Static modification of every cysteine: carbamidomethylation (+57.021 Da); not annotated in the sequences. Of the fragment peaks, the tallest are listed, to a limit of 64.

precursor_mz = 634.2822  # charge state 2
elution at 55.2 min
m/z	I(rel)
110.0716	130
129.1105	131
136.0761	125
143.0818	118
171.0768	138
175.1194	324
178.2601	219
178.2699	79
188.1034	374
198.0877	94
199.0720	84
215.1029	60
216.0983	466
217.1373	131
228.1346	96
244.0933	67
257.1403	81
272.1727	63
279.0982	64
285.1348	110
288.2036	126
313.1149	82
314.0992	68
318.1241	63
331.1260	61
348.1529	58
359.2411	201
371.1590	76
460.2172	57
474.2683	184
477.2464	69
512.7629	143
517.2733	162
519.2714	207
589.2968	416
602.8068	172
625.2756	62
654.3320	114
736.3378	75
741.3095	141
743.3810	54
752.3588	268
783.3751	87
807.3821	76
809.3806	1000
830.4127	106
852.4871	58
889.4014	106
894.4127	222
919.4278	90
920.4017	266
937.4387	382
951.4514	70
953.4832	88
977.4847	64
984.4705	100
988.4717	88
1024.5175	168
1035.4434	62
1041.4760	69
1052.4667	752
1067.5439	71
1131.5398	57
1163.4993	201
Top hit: NTDQGYDN[+0.9840]ALR
Reliability: 99%
Competing matches: none close
PTMs: deamidation on N8
Explained intensity: 54%
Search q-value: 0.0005
Protein: Probable oxidoreductase protein, aldo/keto reductase family (RHE_CH03966, Q2K375)
Position in protein: 104-114
Species: Rhizobium etli
Precursor neutral mass: 1266.550 Da
Order taken from the database: N1-T2
Ions assigned: imm(Y) at 136.0761, y1 at 175.1194, a2 at 188.1034, b2-H2O at 198.0877, b2-NH3 at 199.0720, b2 at 216.0983, internal-DQ at 244.0933, internal-YD at 279.0982, y2 at 288.2036, b3-H2O at 313.1149, b3-NH3 at 314.0992, b3 at 331.1260, y3 at 359.2411, y8-H2O++ at 460.2172, y4 at 474.2683, y5 at 589.2968, precursor-H2O++ at 625.2756, y6 at 752.3588, y7 at 809.3806, y8-H2O at 919.4278, y8 at 937.4387, y9-NH3 at 1035.4434, y9 at 1052.4667

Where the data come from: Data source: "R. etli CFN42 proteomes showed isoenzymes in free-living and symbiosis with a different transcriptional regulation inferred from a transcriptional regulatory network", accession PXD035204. The biological material was derived from Rhizobium etli CFN 42. Sample details: strain: CFN42; material: free-living cells; setting: free-living culture; time: 6 h growth; medium: minimal medium with ammonium chloride and succinate. The peptides come from proteins digested with trypsin. The measurements used LTQ as the mass spectrometer and HCD for fragmentation.